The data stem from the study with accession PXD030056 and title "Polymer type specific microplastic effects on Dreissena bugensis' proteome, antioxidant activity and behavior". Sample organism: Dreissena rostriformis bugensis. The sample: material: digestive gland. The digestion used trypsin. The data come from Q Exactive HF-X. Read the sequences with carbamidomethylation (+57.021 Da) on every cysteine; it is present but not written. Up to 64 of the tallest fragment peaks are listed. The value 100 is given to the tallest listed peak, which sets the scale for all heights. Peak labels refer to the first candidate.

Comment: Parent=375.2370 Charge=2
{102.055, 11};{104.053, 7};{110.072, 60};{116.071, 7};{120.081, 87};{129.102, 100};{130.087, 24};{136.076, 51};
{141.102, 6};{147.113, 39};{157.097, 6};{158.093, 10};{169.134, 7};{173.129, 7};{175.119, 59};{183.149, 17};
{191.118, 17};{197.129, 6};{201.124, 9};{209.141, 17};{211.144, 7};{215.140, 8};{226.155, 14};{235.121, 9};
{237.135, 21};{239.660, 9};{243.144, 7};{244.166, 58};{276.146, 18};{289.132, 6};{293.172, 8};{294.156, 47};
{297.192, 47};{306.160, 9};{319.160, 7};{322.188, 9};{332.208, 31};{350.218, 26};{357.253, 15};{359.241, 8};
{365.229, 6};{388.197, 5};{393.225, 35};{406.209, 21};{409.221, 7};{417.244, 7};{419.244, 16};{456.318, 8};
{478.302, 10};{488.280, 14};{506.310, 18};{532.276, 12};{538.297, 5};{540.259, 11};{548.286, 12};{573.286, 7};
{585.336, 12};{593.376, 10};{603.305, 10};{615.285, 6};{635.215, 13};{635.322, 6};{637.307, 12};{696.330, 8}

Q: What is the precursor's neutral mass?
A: Computed: 748.459 Da. Method: (m/z − 1.00728) × 2.

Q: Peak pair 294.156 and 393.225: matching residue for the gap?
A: The difference is 99.069, which corresponds to valine (V), residue mass 99.068.

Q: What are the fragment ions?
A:
- 110.072: Imm-H
- 129.102: a2
- 130.087: y1-NH3
- 147.113: y1
- 157.097: b2
- 183.149: internal-LP-CO
- 209.141: internal-VH-CO
- 211.144: internal-LP
- 226.155: y2-H2O
- 237.135: internal-VH
- 244.166: y2
- 276.146: b3-H2O
- 294.156: b3
- 297.192: y5++
- 350.218: internal-HVL
- 357.253: y3
- 365.229: a4
- 393.225: b4
- 456.318: y4
- 506.310: b5
- 593.376: y5

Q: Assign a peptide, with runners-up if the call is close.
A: GVHVLPK (98%)

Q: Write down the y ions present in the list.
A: y1, y2, y3, y4 and y5.

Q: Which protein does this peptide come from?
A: Adenosylhomocysteinase (DPMN_193102, A0A9D3Y3L3, Dreissena polymorpha), residues 383 to 389.

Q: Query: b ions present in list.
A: b2, b3, b4 and b5.